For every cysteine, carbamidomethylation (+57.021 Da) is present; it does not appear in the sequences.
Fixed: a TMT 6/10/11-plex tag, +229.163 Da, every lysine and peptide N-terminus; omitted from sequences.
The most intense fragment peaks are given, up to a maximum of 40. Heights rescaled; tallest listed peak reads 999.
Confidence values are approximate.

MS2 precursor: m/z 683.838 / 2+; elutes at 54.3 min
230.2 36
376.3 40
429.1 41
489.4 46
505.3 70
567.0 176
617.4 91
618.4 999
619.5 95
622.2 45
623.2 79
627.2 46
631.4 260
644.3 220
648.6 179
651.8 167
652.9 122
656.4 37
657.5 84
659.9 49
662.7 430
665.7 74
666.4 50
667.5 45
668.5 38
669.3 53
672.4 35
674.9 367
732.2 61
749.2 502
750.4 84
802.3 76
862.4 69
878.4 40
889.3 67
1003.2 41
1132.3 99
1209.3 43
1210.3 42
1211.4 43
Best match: QFLPSSNEES
Estimated confidence: 0.99
Chemical formula: C56[13C]4H92N13[15N]O22
Share of listed intensity explained: 47%
Taxon: Homo sapiens
Peaks accounted for:
230.2 36 ?
376.3 40 ?
429.1 41 ?
489.4 46 ?
505.3 70 b2
567.0 176 ?
617.4 91 ?
618.4 999 b3
619.5 95 b3 iso1
622.2 45 ?
623.2 79 ?
627.2 46 ?
631.4 260 ?
644.3 220 ?
648.6 179 ?
651.8 167 ?
652.9 122 ?
656.4 37 ?
657.5 84 ?
659.9 49 ?
662.7 430 ?
665.7 74 ?
666.4 50 ?
667.5 45 ?
668.5 38 ?
669.3 53 ?
672.4 35 ?
674.9 367 parent-H2O²⁺
732.2 61 y7-NH3
749.2 502 y7
750.4 84 ?
802.3 76 b5
862.4 69 y8
878.4 40 ?
889.3 67 b6
1003.2 41 ?
1132.3 99 b8
1209.3 43 ?
1210.3 42 ?
1211.4 43 ?

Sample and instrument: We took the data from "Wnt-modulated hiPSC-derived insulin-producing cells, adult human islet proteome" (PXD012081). Sample species: Homo sapiens. Experimental condition: run type: fraction series; material: hiPSC-derived pancreatic endocrine cells and adult pancreatic islets (mixed in TMT pool); extract: basic pH reversed-phase peptide fraction. The protease here was trypsin. Precursors were fragmented using CID; instrument: Orbitrap Fusion. MS2 resolution: low (0.5 m/z tolerance).